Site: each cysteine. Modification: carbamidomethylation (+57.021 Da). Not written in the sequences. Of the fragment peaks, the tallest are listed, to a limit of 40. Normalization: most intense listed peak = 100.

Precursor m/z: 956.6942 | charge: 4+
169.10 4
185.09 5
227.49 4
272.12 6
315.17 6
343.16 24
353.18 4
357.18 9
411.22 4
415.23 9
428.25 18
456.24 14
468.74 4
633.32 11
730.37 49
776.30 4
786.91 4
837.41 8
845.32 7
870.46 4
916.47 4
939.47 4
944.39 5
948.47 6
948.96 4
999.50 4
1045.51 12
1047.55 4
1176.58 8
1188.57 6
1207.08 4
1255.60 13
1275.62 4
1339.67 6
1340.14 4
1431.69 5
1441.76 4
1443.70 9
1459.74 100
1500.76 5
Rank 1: NPSSCMVSVPSPAPPEQHPIHMPASPSELEPNSTSK 0.90
PTMs: only the fixed ones; Share of listed intensity explained: 29%; Bond coverage: 9 of 35; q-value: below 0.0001; Protein match: Zinc finger protein 185 with LIM domain (ZNF185, A0A3Q1MPD6); Protein positions: 536-571; Taxon: Bos taurus; Observed mass: 3822.748 Da
Peak identities:
169.10 4 ?
185.09 5 ?
227.49 4 ?
272.12 6 internal PSS
315.17 6 ?
343.16 24 internal ASPS
353.18 4 internal PSPA
357.18 9 ?
411.22 4 ?
415.23 9 ?
428.25 18 ?
456.24 14 ?
468.74 4 ?
633.32 11 y6
730.37 49 ?
776.30 4 b7
786.91 4 ?
837.41 8 y23^3
845.32 7 b8-H2O
870.46 4 ?
916.47 4 ?
939.47 4 ?
944.39 5 b9-H2O
948.47 6 ?
948.96 4 ?
999.50 4 ?
1045.51 12 ?
1047.55 4 ?
1176.58 8 ?
1188.57 6 y11
1207.08 4 y22^2
1255.60 13 y23^2
1275.62 4 y12
1339.67 6 y25^2
1340.14 4 ?
1431.69 5 y27^2
1441.76 4 ?
1443.70 9 y14
1459.74 100 ?
1500.76 5 ?

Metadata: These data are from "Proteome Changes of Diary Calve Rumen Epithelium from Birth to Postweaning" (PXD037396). Origin (species): Bos taurus. Experimental condition: strain: Holstein; material: rumen epithelium. The digesting enzyme was trypsin. Fragmentation was carried out by HCD, with Q Exactive HF as the instrument.